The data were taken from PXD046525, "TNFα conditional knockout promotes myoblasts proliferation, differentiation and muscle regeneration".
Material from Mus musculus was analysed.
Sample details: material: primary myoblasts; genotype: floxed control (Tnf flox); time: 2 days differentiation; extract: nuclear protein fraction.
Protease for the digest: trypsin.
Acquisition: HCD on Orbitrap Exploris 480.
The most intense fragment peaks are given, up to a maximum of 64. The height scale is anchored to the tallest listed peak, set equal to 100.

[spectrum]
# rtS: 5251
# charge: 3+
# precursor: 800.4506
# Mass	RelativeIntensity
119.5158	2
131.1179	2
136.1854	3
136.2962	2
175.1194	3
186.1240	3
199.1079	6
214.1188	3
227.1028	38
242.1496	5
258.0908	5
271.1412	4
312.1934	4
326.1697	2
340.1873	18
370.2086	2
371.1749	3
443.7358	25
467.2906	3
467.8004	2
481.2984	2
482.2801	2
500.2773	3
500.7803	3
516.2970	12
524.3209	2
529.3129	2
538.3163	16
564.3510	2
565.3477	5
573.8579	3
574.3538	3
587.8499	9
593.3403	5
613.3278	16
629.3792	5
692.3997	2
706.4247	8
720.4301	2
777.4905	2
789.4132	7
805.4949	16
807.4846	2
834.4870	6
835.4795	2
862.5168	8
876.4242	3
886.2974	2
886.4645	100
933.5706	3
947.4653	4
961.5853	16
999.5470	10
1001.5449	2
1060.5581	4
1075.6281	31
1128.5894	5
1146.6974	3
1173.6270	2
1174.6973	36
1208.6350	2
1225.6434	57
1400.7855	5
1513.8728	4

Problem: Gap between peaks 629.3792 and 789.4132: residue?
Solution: Delta = 160.0340; match: cysteine (C) with carbamidomethylation (residue mass 160.0306).

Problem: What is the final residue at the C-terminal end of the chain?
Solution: It is arginine (R).

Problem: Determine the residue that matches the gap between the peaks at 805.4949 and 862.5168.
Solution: A gap of 57.0219 fits glycine (G), residue mass 57.0215.

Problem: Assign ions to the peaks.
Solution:
175.1194 → y1 +R
516.2970 → y4 +PML
629.3792 → y5 +I
789.4132 → y6 +C[+57.0215]
886.4645 → y7 +P
443.7358 → y7(2+)
999.5470 → y8 +I
500.2773 → y8(2+)
1128.5894 → y9 +E
1225.6434 → y10 +P
613.3278 → y10(2+)
242.1496 → b2 +IQ
593.3403 → b5 +TLH
706.4247 → b6 +L
805.4949 → b7 +V
862.5168 → b8 +G
961.5853 → b9 +V
481.2984 → b9(2+)
1075.6281 → b10 +N
538.3163 → b10(2+)
1174.6973 → b11 +V
587.8499 → b11(2+)
1400.7855 → b13 +PE
1513.8728 → b14 +I
326.1697 → b3-NH3
529.3129 → b10-H2O(2+)
565.3477 → a5
1146.6974 → a11
186.1240 → int(VN-CO)
199.1079 → int(PE-CO)
214.1188 → int(VN)
227.1028 → int(PE)
258.0908 → int(PC[+57.0215])
271.1412 → int(GVN)
340.1873 → int(PEI)
370.2086 → int(VGVN)
371.1749 → int(IPC[+57.0215])
500.7803 → y8(2+) iso1

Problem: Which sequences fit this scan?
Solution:
1) IQTLHLVGVNVPEIPC[+57.0215]IPMLR [99%]

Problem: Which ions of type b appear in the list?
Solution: b2, b5, b6, b7, b8, b9, b10, b11, b13 and b14.

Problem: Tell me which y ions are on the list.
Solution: y1, y4, y5, y6, y7, y8, y9 and y10.

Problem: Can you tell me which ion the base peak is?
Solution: At m/z 886.4645 the ion is y7, which denotes the last 7 residues (PCIPMLR), charge 1+.